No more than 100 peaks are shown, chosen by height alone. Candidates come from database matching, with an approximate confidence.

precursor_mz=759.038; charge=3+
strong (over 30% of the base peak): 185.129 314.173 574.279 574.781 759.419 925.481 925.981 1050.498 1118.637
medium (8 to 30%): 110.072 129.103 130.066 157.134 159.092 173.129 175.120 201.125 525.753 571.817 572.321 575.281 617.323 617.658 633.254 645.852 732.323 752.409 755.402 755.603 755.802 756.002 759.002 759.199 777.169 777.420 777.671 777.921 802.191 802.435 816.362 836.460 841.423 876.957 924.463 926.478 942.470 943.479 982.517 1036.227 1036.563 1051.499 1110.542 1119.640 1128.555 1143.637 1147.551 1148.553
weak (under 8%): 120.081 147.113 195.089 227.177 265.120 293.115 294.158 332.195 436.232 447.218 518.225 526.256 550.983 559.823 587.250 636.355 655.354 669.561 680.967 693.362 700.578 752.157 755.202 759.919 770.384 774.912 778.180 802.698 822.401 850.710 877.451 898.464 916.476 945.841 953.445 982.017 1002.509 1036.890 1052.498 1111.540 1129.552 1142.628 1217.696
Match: TVVFAHDATWPPMEFVDANK
Confidence: almost certain
Mods: none
Elemental formula: C105H151N25O30S
Matched intensity: 31%
Bonds covered: 13 of 19
Protein match: Amino acid ABC transporter, periplasmic amino acid-binding protein (DVU_1238, Q72CP5)
Residues: 24-43
Taxon: Nitratidesulfovibrio vulgaris
Residues whose order the peaks leave open: T1-V2, V3-H6, F15-V16, A18-N19
Peak assignments: 110.072 -> imm. H | 120.081 -> imm. F | 129.103 -> y1-H2O | 147.113 -> y1 | 159.092 -> imm. W | 173.129 -> a2 | 201.125 -> b2 | 332.195 -> y3 | 447.218 -> y4 | 525.753 -> y9^2 | 526.256 -> y9^2 isotope | 574.279 -> y10^2 | 574.781 -> y10^2 isotope | 575.281 -> y10^2 2nd isotope | 655.354 -> b6 | 693.362 -> y6 | 770.384 -> b7 | 822.401 -> y7 | 841.423 -> b8 | 924.463 -> b9-H2O | 942.470 -> b9 | 943.479 -> b9 isotope | 953.445 -> y8 | 1050.498 -> y9 | 1051.499 -> y9 isotope | 1052.498 -> y9 2nd isotope | 1110.542 -> b10-H2O | 1111.540 -> b10-H2O isotope | 1128.555 -> b10 | 1129.552 -> b10 isotope | 1147.551 -> y10 | 1148.553 -> y10 isotope

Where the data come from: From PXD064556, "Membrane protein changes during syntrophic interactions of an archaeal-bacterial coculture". Species listed for the study: Nitratidesulfovibrio vulgaris str. Hildenborough and Methanococcus maripaludis S2. Sample conditions: material: whole cells; medium: CCMA medium, anaerobic, 37 °C; time: stationary phase. Digestion: trypsin. The spectra come from Orbitrap Exploris 480, and fragmentation was by HCD.